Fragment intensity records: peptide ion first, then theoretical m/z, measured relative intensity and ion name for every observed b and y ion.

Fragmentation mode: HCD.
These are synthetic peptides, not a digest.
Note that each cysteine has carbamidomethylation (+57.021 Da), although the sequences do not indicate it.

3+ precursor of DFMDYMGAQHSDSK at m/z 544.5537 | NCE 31
[263.103, 1.000] (b2)
[234.145, 0.747] (y2)
[829.380, 0.648] (y8)
[147.113, 0.626] (y1)
[619.759, 0.546] (y11(2+))
[480.714, 0.523] (y9(2+))
[960.420, 0.463] (y9)
[573.263, 0.416] (y5)
[685.279, 0.408] (y12(2+))
[415.194, 0.388] (y8(2+))
[175.090, 0.337] (y3(2+))
[562.245, 0.318] (y10(2+))
[436.204, 0.213] (y4)
[349.172, 0.167] (y3)
[772.358, 0.145] (y7)
[701.321, 0.110] (y6)
[1238.511, 0.062] (y11)
[1123.484, 0.048] (y10)
[509.170, 0.036] (b4)
[394.143, 0.028] (b3)
[351.164, 0.027] (y6(2+))
[803.274, 0.013] (b6)
[642.245, 0.008] (b11(2+))

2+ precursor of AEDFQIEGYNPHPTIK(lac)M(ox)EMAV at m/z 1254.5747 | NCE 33
[316.114, 1.000] (b3)
[201.087, 0.348] (b2)
[591.241, 0.328] (b5)
[463.182, 0.275] (b4)
[1341.654, 0.214] (y11)
[1107.542, 0.190] (y9)
[704.325, 0.177] (b6)
[1675.782, 0.143] (y14)
[1244.601, 0.096] (y10)
[1804.824, 0.072] (y15)
[1401.607, 0.064] (b12)
[189.123, 0.057] (y2)
[1455.697, 0.056] (y12)
[1023.487, 0.039] (y17(2+))
[796.358, 0.038] (y6)
[833.368, 0.036] (b7)
[1154.535, 0.034] (y19(2+))
[1599.707, 0.033] (b14)
[320.164, 0.031] (y3)

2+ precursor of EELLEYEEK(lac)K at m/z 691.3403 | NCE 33
[259.092, 1.000] (b2)
[897.420, 0.972] (y6)
[768.377, 0.834] (y5)
[1010.504, 0.660] (y7)
[347.229, 0.566] (y2)
[372.177, 0.328] (b3)
[1123.588, 0.310] (y8)
[147.113, 0.309] (y1)
[605.314, 0.295] (y4)
[476.271, 0.270] (y3)
[614.303, 0.029] (b5)
[485.261, 0.027] (b4)
[562.298, 0.023] (y8(2+))
[1252.631, 0.018] (y9)
[777.367, 0.015] (b6)

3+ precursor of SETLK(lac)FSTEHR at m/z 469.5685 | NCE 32
[776.369, 1.000] (y6)
[629.300, 0.900] (y5)
[217.082, 0.846] (b2)
[488.746, 0.838] (y7(2+))
[312.178, 0.521] (y2)
[976.485, 0.377] (y7)
[175.119, 0.346] (y1)
[545.288, 0.287] (y8(2+))
[542.268, 0.252] (y4)
[441.220, 0.237] (y3)
[595.812, 0.221] (y9(2+))
[318.130, 0.134] (b3)
[315.154, 0.123] (y5(2+))
[388.688, 0.087] (y6(2+))
[389.703, 0.064] (b6(2+))
[631.330, 0.045] (b5)
[156.593, 0.031] (y2(2+))
[316.169, 0.023] (b5(2+))
[433.219, 0.023] (b7(2+))
[548.264, 0.021] (b9(2+))
[431.214, 0.020] (b4)
[1089.569, 0.011] (y8)

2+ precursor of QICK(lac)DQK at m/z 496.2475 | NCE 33
[590.314, 1.000] (y4)
[147.113, 0.611] (y1)
[242.150, 0.261] (b2)
[863.429, 0.020] (y6)
[602.297, 0.014] (b4)
[390.198, 0.011] (y3)
[275.171, 0.011] (y2)

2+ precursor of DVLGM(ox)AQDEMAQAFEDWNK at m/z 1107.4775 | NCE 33
[909.410, 1.000] (y7)
[261.156, 0.869] (y2)
[838.373, 0.847] (y6)
[562.262, 0.832] (y4)
[447.235, 0.829] (y3)
[1108.506, 0.762] (y9)
[215.103, 0.683] (b2)
[691.305, 0.614] (y5)
[385.208, 0.554] (b4)
[1239.546, 0.448] (y10)
[1483.616, 0.374] (y12)
[1368.589, 0.310] (y11)
[147.113, 0.275] (y1)
[1037.469, 0.262] (y8)
[532.244, 0.200] (b5)
[1682.712, 0.193] (y14)
[328.187, 0.176] (b3)
[1611.674, 0.166] (y13)
[603.281, 0.139] (b6)
[975.409, 0.086] (b9)
[846.366, 0.080] (b8)
[731.339, 0.070] (b7)

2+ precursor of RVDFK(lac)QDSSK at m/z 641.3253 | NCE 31
[147.113, 1.000] (y1)
[321.177, 0.778] (y3)
[371.204, 0.579] (b3)
[961.474, 0.569] (b7)
[234.145, 0.463] (y2)
[718.388, 0.365] (b5)
[1135.538, 0.221] (b9)
[1048.506, 0.220] (b8)
[846.447, 0.177] (b6)
[518.272, 0.172] (b4)
[911.447, 0.162] (y7)
[436.204, 0.150] (y4)
[359.698, 0.139] (b5(2+))
[564.262, 0.106] (y5)
[764.378, 0.088] (y6)
[423.727, 0.085] (b6(2+))
[256.177, 0.079] (b2)
[481.241, 0.062] (b7(2+))
[1026.474, 0.046] (y8)
[563.275, 0.020] (y9(2+))
[524.757, 0.019] (b8(2+))
[1125.542, 0.018] (y9)

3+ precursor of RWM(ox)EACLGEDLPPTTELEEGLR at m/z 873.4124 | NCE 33
[621.322, 1.000] (y11(2+))
[1241.637, 0.717] (y11)
[1144.584, 0.403] (y10)
[572.796, 0.141] (y10(2+))
[1020.439, 0.135] (b8)
[1047.532, 0.110] (y9)
[946.484, 0.107] (y8)
[690.303, 0.081] (b5)
[716.394, 0.067] (y6)
[345.224, 0.065] (y3)
[175.119, 0.054] (y1)
[474.267, 0.048] (y4)
[603.310, 0.047] (y5)
[845.436, 0.047] (y7)
[619.266, 0.034] (b4)
[1354.721, 0.021] (y12)
[490.223, 0.020] (b3)
[345.655, 0.019] (b5(2+))

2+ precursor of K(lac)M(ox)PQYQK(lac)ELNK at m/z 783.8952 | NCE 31
[1219.632, 1.000] (y9)
[348.159, 0.510] (b2)
[610.320, 0.347] (y9(2+))
[994.520, 0.187] (y7)
[261.156, 0.166] (y2)
[374.240, 0.115] (y3)
[703.398, 0.097] (y5)
[147.113, 0.063] (y1)
[503.282, 0.058] (y4)
[1366.667, 0.036] (y10)
[831.457, 0.035] (y6)
[561.793, 0.032] (y8(2+))
[1122.579, 0.030] (y8)
[573.270, 0.018] (b4)
[532.758, 0.014] (b7(2+))
[597.279, 0.014] (b8(2+))
[736.333, 0.013] (b5)
[432.700, 0.013] (b6(2+))
[864.392, 0.008] (b6)

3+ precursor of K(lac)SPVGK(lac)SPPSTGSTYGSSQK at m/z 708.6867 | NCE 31
[648.807, 1.000] (y13(2+))
[828.446, 0.306] (b7)
[147.113, 0.294] (y1)
[288.155, 0.266] (b2)
[741.414, 0.266] (b6)
[600.281, 0.225] (y12(2+))
[669.320, 0.211] (y6)
[1199.554, 0.192] (y12)
[506.257, 0.140] (y5)
[275.171, 0.132] (y2)
[484.277, 0.128] (b4)
[362.203, 0.109] (y3)
[857.400, 0.105] (y8)
[463.253, 0.105] (b8(2+))
[1102.501, 0.101] (y11)
[1015.469, 0.091] (y10)
[1296.607, 0.084] (y13)
[541.298, 0.083] (b5)
[449.235, 0.081] (y4)
[414.727, 0.049] (b7(2+))
[385.208, 0.045] (b3)
[809.902, 0.035] (b15(2+))
[770.368, 0.035] (y7)
[457.714, 0.030] (y9(2+))
[138.089, 0.029] (y2(2+))
[555.295, 0.024] (b10(2+))
[225.121, 0.013] (y4(2+))
[870.426, 0.012] (y17(2+))
[989.474, 0.009] (b19(2+))
[925.499, 0.007] (b8)
[1383.639, 0.004] (y14)
[271.153, 0.004] (b5(2+))